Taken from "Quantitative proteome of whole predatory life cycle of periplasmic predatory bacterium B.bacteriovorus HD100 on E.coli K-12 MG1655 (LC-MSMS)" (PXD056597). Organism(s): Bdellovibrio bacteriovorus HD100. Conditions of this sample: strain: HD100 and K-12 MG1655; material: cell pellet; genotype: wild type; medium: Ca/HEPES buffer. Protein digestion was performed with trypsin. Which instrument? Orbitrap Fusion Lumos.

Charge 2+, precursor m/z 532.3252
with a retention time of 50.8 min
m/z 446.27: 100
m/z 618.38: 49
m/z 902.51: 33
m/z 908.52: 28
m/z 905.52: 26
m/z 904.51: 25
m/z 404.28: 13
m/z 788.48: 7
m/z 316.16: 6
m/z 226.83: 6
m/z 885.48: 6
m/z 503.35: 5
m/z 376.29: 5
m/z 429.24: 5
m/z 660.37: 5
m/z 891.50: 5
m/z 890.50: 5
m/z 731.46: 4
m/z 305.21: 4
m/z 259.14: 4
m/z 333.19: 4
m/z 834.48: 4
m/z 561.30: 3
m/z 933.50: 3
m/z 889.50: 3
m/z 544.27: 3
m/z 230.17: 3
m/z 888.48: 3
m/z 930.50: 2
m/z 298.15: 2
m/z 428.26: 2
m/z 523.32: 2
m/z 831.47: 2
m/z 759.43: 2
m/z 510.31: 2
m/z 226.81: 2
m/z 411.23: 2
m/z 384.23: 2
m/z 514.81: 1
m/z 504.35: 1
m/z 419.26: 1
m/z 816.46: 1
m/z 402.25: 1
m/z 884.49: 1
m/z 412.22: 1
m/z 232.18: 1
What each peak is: 333.19 = y3 | 446.27 = y4 | 561.30 = y5 | 660.37 = y6 | 404.28 = b1 | 503.35 = b2 | 618.38 = b3 | 731.46 = b4 | 788.48 = b5 | 259.14 = y2-NH3 | 316.16 = y3-NH3 | 428.26 = y4-H2O | 429.24 = y4-NH3 | 544.27 = y5-NH3 | 376.29 = a1 | 523.32 = precursor-H2O^2 | 305.21 = tag ion
Peptide call: [TMTpro]-VVDIGTR
ID confidence: 99%
Modifications: a TMTpro tag on the N-terminus
Formula: C40[13C]7H83N11[15N]2O14
Precursor error: +0.0 ppm
Share of listed intensity explained: 56%
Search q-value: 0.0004
Source protein: PorV/PorQ family protein (Bd3145, Q6MIL0)
Protein positions: 287-293
Protein's organism: Bdellovibrio bacteriovorus
Stretches of unproven order: T6-R7